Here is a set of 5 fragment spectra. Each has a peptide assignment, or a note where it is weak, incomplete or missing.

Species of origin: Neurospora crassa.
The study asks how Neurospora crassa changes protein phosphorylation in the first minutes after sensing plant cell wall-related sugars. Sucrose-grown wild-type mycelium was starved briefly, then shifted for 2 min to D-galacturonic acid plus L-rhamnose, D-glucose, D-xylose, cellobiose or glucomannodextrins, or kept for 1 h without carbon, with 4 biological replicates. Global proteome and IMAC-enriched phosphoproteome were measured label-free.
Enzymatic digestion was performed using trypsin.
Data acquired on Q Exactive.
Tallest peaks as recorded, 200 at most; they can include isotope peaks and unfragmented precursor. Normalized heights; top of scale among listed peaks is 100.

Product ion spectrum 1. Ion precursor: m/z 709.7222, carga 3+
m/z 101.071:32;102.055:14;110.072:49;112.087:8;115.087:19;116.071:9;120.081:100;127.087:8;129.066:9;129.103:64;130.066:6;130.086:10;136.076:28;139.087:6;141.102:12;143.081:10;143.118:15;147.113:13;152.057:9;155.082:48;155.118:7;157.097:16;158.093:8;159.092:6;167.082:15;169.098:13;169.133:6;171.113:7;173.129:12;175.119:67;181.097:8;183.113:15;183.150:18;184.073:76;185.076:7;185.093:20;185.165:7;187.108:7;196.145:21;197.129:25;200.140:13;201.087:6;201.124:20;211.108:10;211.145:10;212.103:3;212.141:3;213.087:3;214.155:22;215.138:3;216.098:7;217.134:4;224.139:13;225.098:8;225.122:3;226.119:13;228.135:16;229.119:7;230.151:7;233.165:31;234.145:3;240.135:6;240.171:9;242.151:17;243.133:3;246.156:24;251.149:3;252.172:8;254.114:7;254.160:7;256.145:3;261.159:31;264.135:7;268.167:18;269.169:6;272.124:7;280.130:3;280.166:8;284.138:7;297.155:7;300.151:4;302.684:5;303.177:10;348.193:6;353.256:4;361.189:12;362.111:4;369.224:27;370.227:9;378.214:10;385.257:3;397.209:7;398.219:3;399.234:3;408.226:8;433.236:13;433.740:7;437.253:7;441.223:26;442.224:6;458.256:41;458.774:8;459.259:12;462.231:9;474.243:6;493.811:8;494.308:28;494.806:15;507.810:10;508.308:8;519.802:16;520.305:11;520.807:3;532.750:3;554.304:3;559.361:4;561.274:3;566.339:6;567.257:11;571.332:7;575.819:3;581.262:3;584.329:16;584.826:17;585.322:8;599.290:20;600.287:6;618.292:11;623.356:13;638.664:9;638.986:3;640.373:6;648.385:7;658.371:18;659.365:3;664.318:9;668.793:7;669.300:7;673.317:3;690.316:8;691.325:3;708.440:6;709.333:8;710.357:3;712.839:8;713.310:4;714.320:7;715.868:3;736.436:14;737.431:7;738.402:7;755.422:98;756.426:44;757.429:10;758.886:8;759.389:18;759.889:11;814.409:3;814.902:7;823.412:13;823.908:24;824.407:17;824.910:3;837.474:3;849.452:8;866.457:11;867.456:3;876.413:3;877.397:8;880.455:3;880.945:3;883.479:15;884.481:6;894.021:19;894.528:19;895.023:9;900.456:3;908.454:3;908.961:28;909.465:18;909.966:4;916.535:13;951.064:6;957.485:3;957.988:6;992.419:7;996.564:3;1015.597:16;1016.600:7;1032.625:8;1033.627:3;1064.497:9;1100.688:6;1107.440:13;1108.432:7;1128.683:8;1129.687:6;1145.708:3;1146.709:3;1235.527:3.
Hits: {"QLLERIPT(ph)VLQPSIPWR via the M+1 peak": "highly likely, 90%"}
Share of listed intensity explained: 26%
Ions assigned: y6 (755.422); y1 (175.119); y6 M+1 (756.426); y3 (458.256); a1 (101.071); y3-NH3 (441.223); a2 (214.155); y15-H3PO4²⁺ M+1 (894.528); y15-H3PO4²⁺ (894.021); y5 (658.371); b2 (242.151); y7 (883.479); b6-NH3 (736.436); Imm-E (102.055); y7-H2O²⁺ (433.236); b5-NH3 (623.356); b2-H2O (224.139); y3 M+1 (459.259); y7-NH3 (866.457); y6²⁺ (378.214); y6 M+2 (757.429); y15-H3PO4²⁺ M+2 (895.023); Imm-R-NH3 (112.087); b9-H3PO4 (1032.625); y1-NH3 (158.093); y6-NH3 (738.402); y7-H2O²⁺ M+1 (433.740); y4 (571.332); y3-NH3 M+1 (442.224); b5 (640.373); Imm-W (159.092); y7 M+1 (884.481); b10-H3PO4 M+1 (1146.709); y7-NH3 M+1 (867.456); b10-H3PO4 (1145.708); LER internal (399.234); b2-NH3 (225.122); y8 (996.564); b9-H3PO4 M+1 (1033.627); y14-H3PO4²⁺ (837.474); y4-NH3 (554.304)

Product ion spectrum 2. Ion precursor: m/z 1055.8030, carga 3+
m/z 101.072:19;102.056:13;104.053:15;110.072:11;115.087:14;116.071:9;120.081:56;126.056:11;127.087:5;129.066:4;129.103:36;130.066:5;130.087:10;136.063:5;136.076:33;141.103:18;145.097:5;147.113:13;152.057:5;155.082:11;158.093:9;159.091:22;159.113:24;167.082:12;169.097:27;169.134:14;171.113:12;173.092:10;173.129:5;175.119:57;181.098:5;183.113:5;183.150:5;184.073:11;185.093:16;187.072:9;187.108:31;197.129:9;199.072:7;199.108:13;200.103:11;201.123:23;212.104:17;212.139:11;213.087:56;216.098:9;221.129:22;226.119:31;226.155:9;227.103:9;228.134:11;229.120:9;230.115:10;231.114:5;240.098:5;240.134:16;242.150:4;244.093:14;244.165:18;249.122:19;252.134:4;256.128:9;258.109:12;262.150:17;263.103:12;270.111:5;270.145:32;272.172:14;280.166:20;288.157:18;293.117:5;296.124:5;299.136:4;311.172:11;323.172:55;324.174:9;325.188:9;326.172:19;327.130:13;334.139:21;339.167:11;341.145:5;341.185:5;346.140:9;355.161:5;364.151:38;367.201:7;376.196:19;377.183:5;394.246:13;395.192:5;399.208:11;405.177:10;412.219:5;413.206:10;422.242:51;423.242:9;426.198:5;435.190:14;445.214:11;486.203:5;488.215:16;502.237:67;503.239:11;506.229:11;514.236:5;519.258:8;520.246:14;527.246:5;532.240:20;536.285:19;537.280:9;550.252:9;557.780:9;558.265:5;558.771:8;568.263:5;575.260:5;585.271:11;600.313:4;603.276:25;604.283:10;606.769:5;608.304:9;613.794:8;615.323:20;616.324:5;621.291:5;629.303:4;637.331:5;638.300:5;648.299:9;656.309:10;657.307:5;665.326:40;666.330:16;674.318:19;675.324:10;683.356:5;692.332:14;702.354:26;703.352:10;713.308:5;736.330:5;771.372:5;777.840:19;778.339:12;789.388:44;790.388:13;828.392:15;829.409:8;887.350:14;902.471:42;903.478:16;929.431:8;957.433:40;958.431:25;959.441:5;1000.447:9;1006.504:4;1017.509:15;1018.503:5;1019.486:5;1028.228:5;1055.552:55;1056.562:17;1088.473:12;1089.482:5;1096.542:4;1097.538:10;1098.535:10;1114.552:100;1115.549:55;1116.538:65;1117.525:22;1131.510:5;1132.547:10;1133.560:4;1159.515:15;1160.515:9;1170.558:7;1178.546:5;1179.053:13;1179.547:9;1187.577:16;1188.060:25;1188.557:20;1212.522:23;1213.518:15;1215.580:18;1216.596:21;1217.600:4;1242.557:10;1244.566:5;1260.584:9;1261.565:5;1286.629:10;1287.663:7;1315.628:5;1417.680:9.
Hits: {"SVTFDAAPPQVNEYEMATPDLSSIGS(ph)NSR via the M+2 peak": "highly likely, 95%"}
Share of listed intensity explained: 50%
Ions assigned: y11-H3PO4 (1114.552); y5-H3PO4 (502.237); y1 (175.119); Imm-F (120.081); PPQ internal (323.172); y11-H3PO4 M+1 (1115.549); PPQV internal (422.242); b8 (789.388); y9-H3PO4 (902.471); PPQVNE internal (665.326); TFD internal (364.151); Imm-Y (136.076); b3-H2O (270.145); b2 (187.108); b2-H2O (169.097); y7-H3PO4 (702.354); b6-H2O (603.276); a2 (159.113); y11 (1212.522); FDA internal (334.139); b5-H2O (532.240); y6-H3PO4 (615.323); PPQVN internal (536.285); Imm-Q (101.072); b7-H2O (674.318); y3 (376.196); PDL internal (326.172); y12-H3PO4 (1215.580); b3 (288.157); y2 (262.150); AAP internal (240.134); PPQVNE internal M+1 (666.330); y22-H3PO4²⁺ (1187.577); y9-H3PO4 M+1 (903.478); y11 M+1 (1213.518); y10-H3PO4 (1017.509); Imm-M (104.053); y8 (887.350); b7 (692.332); TFDA internal (435.190); Imm-E (102.056); b8 M+1 (790.388); DAA internal (258.109); VNEY internal (506.229); y4-H3PO4 (445.214); y5-H3PO4 M+1 (503.239); b11-NH3 M+2 (1098.535); FDAA internal (405.177); y13-H3PO4 (1286.629); y7-H3PO4 M+1 (703.352); b7-H2O M+1 (675.324); PDLS internal (413.206); b6-H2O M+1 (604.283); b11-NH3 M+1 (1097.538); TFD-H2O internal (346.140); y9 (1000.447); y1-NH3 (158.093); b5 (550.252); y11-H3PO4²⁺ (557.780); PQV internal (325.188); y12-H3PO4²⁺ (608.304); PPQV internal M+1 (423.242); y14-H3PO4 (1417.680); PPQ internal M+1 (324.174); y11²⁺ (606.769); b6 (621.291); y6 (713.308); y8-H3PO4²⁺ (395.192); DAAP internal (355.161); b8-H2O (771.372); y6-H3PO4 M+1 (616.324); b11-NH3 (1096.542)

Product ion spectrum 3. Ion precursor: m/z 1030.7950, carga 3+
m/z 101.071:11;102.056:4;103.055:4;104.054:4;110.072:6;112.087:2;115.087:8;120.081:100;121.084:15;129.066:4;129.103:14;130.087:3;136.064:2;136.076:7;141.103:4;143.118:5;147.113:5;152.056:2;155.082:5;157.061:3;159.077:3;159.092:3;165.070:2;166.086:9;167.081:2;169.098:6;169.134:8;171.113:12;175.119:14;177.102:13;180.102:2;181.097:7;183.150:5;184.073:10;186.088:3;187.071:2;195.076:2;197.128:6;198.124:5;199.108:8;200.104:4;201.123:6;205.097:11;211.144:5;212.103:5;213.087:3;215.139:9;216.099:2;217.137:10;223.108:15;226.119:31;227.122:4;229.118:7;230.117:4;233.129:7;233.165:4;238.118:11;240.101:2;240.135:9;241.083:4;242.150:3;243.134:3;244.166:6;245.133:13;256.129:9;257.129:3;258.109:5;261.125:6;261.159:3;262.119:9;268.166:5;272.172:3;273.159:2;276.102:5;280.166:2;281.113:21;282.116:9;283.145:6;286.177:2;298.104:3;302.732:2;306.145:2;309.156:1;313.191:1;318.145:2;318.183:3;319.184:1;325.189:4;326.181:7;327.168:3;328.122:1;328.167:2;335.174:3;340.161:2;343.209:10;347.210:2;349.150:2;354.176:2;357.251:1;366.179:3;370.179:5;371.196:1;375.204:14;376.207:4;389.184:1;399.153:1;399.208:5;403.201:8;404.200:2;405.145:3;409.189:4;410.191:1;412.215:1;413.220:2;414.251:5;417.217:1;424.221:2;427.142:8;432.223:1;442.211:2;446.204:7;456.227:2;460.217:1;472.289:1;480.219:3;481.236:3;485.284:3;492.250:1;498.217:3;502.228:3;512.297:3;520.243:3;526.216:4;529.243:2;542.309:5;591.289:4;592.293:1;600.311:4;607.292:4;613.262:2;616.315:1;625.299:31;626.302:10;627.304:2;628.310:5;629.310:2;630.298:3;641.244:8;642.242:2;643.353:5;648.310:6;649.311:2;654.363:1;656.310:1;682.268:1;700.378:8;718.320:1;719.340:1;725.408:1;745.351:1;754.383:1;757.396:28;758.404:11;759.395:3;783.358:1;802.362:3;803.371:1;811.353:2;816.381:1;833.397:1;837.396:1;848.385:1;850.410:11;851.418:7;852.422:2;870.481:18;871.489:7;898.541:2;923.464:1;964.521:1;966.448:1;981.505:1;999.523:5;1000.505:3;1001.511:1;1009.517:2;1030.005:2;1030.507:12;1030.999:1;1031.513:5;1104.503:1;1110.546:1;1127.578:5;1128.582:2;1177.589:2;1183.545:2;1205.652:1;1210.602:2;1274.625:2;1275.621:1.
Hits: {"IGS(ph)SGGGDAVDREYEQLM(ox)QELGGTGAAPAR via the M+2 peak": "about even, 45%", "IGSS(ph)GGGDAVDREYEQLM(ox)QELGGTGAAPAR via the M+2 peak": "less likely, 30%", "IGSSGGGDAVDREY(ph)EQLM(ox)QELGGTGAAPAR via the M+2 peak": "less likely, 15%"}
These differ only in where the modification sits.
Ions assigned (top candidate): y9 (757.396); y10 (870.481); y1 (175.119); b2 (171.113); y9 M+1 (758.404); Imm-Q (101.071); y3 (343.209); b3-H3PO4 (240.135); y8 (700.378); Imm-Y (136.076); y3-NH3 (326.181); y10 M+1 (871.489); a2 (143.118); y6 (542.309); y4 (414.251); y11 (999.523); y12 (1127.578); y7 (643.353); Imm-E (102.056); Imm-M (104.054); y5 (485.284); b4-H3PO4 (327.168); Imm-R-NH3 (112.087); b13-H3PO4 (1183.545); y13 (1274.625); b8-H3PO4 (613.262); y12 M+1 (1128.582); b10-H3PO4 (783.358); y12-NH3 (1110.546); y13 M+1 (1275.621); y11-H2O (981.505)

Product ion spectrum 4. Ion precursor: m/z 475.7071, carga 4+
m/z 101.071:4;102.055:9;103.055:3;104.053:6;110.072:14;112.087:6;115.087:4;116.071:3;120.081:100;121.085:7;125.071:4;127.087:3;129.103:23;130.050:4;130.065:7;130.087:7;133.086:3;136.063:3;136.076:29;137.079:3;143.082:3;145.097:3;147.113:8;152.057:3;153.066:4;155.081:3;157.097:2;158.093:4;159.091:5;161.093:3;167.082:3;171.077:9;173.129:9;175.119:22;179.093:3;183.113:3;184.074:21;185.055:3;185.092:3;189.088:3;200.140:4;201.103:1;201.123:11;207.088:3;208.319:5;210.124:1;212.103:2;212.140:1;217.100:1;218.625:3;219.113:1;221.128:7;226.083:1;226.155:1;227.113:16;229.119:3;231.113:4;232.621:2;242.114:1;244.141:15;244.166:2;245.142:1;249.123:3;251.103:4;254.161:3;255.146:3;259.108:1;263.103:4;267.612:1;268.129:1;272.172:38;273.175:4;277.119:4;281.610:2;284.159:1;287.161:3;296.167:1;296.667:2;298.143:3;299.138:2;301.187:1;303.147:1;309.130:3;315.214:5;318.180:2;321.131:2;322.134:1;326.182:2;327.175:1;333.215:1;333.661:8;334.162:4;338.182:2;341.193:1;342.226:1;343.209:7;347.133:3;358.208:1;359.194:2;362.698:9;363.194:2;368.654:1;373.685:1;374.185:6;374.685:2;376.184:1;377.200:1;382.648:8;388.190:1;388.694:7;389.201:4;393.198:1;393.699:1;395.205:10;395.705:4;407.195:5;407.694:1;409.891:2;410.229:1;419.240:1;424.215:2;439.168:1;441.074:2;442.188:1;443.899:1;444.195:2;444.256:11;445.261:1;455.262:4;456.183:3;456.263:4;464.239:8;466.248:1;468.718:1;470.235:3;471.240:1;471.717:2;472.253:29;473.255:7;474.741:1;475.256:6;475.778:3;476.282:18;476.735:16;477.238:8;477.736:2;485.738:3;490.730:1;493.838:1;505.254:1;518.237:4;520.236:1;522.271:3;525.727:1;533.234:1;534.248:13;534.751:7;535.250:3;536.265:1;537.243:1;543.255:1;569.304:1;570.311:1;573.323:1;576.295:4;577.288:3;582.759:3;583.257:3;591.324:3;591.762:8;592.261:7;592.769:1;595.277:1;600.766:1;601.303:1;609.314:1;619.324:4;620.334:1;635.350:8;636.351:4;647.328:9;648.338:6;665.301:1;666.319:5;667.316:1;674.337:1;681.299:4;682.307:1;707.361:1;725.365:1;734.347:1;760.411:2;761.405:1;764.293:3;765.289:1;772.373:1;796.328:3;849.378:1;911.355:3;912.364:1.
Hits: {"SRVEFDDYYRES(ph)PR via the M+1 peak": "highly likely, 90%"}
Share of listed intensity explained: 45%
Ions assigned: Imm-F (120.081); y2 (272.172); Imm-Y (136.076); b4 (472.253); y1 (175.119); b2-NH3 (227.113); b2 (244.141); y8-H3PO4²⁺ (534.248); VE-CO internal (201.123); a4 (444.256); y6-H3PO4²⁺ (395.205); Imm-E (102.055); y9-H3PO4²⁺ (591.762); b3 (343.209); y8-H3PO4²⁺ M+1 (534.751); y9-H3PO4²⁺ M+1 (592.261); b4 M+1 (473.255); Imm-F M+1 (121.085); Imm-R-NH3 (112.087); a3 (315.214); y2 M+1 (273.175); b5 (619.324); y6-H3PO4²⁺ M+1 (395.705); EF internal (277.119); y1-NH3 (158.093); FD internal (263.103); EF-CO internal (249.123); y2-NH3 (255.146); y4-H3PO4 (470.235); y2-H2O (254.161); Imm-Y M+1 (137.079); VE internal (229.119); y8-H3PO4²⁺ M+2 (535.250); a5 (591.324); y6²⁺ (444.195); b3-NH3 (326.182); a4 M+1 (445.261); b6 (734.347); y10-H3PO4²⁺ (665.301); b7 (849.378); EF-H2O internal (259.108); b2 M+1 (245.142); b5-H2O (601.303); y4-H3PO4 M+1 (471.240); y5³⁺ (242.114); y7²⁺ (525.727); y3-H3PO4 (341.193); y3 (439.168)

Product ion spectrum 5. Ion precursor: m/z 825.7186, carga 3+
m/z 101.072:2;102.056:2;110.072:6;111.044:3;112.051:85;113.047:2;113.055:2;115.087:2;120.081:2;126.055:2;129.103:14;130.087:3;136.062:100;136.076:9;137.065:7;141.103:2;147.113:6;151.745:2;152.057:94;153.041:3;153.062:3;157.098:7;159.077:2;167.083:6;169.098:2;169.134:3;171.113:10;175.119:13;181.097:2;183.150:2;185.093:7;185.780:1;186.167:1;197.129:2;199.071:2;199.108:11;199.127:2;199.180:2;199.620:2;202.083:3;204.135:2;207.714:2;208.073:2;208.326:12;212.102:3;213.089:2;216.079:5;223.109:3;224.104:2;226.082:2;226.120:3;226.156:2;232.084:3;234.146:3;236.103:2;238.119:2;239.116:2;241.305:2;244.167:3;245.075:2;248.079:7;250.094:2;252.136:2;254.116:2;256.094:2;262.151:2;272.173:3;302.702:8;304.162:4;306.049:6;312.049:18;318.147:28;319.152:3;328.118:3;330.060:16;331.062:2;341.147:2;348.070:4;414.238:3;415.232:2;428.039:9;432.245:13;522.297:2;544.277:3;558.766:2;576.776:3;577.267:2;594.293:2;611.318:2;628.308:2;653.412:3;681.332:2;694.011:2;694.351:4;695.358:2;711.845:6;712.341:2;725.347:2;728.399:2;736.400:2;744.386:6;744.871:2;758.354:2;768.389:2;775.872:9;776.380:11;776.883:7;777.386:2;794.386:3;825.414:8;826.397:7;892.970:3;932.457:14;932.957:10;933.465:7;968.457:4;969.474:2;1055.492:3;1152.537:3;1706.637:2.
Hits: {"LITHTSTSTT(ph)PTPSSSSSSTPTSK via the M+2 peak": "about even, 45%", "LITHTSTSTTPT(ph)PSSSSSSTPTSK via the M+2 peak": "less likely, 30%", "LITHTSTST(ph)TPTPSSSSSSTPTSK via the M+2 peak": "less likely, 5%"}
These differ only in where the modification sits.
Ions assigned (top candidate): y1-H2O (129.103); y4 (432.245); y8-H2O (776.380); Imm-H (110.072); y1 (147.113); y10 (968.457); y12 (1152.537); y4-H2O (414.238); y8 (794.386); y11 (1055.492); y12²⁺ (576.776); y2 (234.146); y1-NH3 (130.087); a2 (199.180); y8-H2O M+1 (777.386); b7-H2O (736.400)